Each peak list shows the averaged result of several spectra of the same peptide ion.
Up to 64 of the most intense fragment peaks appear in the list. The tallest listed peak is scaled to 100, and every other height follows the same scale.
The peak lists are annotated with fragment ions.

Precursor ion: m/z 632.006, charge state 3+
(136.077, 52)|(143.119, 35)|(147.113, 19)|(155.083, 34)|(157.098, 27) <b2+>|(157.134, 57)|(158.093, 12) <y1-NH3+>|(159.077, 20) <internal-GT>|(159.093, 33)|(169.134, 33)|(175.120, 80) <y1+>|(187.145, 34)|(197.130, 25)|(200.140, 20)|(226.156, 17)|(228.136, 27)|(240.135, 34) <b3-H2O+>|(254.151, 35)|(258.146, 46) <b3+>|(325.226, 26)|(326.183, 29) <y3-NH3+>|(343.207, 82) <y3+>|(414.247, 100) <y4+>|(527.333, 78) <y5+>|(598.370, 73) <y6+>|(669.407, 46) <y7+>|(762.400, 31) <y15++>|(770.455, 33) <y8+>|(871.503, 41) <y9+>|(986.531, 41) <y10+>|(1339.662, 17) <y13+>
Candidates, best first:
- VGTLAITDHDTTAAIAPAR - 99%
Modifications: none
Formula: C81H136N24O28
Matched intensity: 64%
Protein's organism: Escherichia coli
Stretches of unproven order: V1-G2, A5-I6, T7-H9, P17-A18

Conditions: Species: Escherichia coli. The data were collected using HCD fragmentation.